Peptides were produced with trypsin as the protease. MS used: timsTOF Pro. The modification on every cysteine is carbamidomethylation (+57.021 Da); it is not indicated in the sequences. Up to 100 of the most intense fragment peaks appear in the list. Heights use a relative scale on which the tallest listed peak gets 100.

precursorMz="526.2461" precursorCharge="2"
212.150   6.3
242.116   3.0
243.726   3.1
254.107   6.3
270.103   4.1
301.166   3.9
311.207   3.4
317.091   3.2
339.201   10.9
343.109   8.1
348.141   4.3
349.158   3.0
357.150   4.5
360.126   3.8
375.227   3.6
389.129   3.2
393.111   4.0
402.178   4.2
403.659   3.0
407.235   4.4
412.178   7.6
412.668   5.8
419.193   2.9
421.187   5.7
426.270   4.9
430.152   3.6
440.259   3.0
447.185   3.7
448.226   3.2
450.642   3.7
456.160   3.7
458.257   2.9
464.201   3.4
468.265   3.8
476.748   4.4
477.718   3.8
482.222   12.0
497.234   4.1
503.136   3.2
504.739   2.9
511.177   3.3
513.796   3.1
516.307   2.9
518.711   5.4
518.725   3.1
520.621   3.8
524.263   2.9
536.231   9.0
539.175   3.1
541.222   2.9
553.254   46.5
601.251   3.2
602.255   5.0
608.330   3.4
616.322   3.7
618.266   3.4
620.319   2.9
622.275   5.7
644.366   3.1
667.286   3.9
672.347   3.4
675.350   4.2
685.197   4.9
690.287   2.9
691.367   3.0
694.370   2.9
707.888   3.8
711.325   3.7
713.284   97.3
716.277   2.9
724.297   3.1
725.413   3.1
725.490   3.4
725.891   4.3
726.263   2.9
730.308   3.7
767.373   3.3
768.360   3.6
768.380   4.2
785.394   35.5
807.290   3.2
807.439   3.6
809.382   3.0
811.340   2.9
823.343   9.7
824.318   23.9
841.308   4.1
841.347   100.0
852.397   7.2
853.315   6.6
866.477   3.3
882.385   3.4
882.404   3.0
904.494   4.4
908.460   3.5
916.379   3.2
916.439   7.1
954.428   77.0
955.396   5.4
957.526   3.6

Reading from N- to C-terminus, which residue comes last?
Arginine (R).

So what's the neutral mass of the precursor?
The value is 1050.478 Da, the product of (m/z − 1.00728) and 2.

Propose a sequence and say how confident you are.
PLQCACFR
Estimated confidence: confident

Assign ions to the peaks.
311.207 a3, 339.201 b3, 357.150 y5^2+, 402.178 int LQC, 412.668 y6-17^2+, 477.718 y7^2+, 482.222 y3, 536.231 y4-17, 539.175 int CACF, 553.254 y4, 713.284 y5, 730.308 b6, 824.318 y6-17, 841.347 y6, 954.428 y7

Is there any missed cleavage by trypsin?
No missed sites.

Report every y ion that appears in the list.
y3, y4, y5, y6 and y7.